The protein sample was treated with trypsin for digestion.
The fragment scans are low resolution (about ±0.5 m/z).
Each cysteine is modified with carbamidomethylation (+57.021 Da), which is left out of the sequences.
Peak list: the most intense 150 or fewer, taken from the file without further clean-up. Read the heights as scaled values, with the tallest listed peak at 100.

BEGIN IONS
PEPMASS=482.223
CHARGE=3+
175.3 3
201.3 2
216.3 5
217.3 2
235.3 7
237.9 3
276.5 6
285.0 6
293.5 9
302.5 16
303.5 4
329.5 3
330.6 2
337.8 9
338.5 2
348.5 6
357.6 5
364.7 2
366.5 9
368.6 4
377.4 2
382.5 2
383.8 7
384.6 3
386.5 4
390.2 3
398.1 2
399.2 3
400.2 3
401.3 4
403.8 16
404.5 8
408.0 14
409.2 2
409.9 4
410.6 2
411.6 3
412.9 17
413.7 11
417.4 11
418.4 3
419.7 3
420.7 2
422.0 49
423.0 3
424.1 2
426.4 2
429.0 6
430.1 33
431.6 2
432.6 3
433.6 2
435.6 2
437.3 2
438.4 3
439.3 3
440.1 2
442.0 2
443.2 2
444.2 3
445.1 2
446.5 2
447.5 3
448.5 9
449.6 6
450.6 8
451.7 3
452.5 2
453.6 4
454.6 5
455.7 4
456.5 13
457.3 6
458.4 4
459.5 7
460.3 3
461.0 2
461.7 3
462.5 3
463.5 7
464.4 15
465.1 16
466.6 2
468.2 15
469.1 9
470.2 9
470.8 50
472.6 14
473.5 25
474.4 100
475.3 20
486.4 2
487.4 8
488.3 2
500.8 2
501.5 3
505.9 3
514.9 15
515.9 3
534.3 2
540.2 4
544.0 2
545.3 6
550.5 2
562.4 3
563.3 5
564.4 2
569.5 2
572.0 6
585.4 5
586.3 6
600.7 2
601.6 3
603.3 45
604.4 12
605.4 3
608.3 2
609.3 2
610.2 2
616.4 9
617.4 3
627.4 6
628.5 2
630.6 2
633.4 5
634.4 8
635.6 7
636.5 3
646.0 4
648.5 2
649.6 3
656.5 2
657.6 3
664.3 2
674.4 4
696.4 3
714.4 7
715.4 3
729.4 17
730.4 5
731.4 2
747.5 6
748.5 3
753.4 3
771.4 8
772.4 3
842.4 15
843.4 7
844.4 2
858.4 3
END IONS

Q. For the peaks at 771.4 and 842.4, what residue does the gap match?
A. Gap of 71.0 observed, consistent with residue mass 71.0 for alanine (A).

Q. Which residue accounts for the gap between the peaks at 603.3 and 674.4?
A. The distance between the peaks is 71.1, which fits the residue mass of alanine (A), 71.0.

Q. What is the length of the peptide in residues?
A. Number of residues: 14.

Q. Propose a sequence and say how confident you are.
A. GIHTMSSGAEGNQR (prob. 99%)

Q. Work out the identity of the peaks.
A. 302.5 -> y5²⁺, 337.8 -> y6²⁺, 366.5 -> y7²⁺, 412.9 -> b9-H2O²⁺, 417.4 -> y3, 418.4 -> y3 13C, 422.0 -> b9²⁺, 474.4 -> y4, 475.3 -> y4 13C, 514.9 -> b11²⁺, 540.2 -> b5, 603.3 -> y5, 604.4 -> y5 13C, 674.4 -> y6, 771.4 -> b8, 772.4 -> b8 13C, 842.4 -> b9, 843.4 -> b9 13C

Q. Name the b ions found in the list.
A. b5, b8, b9 and b11.

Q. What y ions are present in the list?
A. y3, y4, y5, y6 and y7.